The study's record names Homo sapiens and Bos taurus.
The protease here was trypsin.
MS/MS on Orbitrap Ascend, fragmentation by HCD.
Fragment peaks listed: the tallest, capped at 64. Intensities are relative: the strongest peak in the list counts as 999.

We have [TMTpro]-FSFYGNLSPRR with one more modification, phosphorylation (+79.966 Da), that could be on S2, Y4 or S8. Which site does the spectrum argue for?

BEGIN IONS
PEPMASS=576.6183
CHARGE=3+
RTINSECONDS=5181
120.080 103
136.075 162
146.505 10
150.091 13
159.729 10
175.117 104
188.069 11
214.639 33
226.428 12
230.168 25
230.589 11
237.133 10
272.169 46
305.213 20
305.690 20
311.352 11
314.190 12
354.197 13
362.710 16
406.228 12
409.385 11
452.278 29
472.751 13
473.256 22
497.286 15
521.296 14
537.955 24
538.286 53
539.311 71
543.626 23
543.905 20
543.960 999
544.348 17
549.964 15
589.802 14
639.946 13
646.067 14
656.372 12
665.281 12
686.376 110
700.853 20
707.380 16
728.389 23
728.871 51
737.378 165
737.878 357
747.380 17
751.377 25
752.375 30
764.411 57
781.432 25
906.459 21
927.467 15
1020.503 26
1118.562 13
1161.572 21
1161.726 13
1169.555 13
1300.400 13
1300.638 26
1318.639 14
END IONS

It is S8, and not Y4, that fits b5 at 906.459 and b6 at 1020.503. The site that agrees with b2 at 539.311, b3 at 686.376 and b6 at 1020.503 is S8 and not S2. Result: site S8, [TMTpro]-FSFYGNLS[Phospho]PRR.

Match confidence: 99%
Peak annotations: 543.96 (prec-98(3+)); 136.08 (Y immonium); 686.38 (b3); 175.12 (y1); 120.08 (F immonium); 539.31 (b2); 214.64 (y3(2+)); 452.28 (b1); 1020.50 (b6); 781.43 (y7-98); 728.39 (b10-98(2+)); 906.46 (b5); 305.21 (whole tag); 305.69 (y5-98(2+)); 362.71 (y6-98(2+)); 497.29 (y4-98); 589.80 (y10-98(2+)); 521.30 (b2-18); 472.75 (y8-98(2+)); 314.19 (y2-17)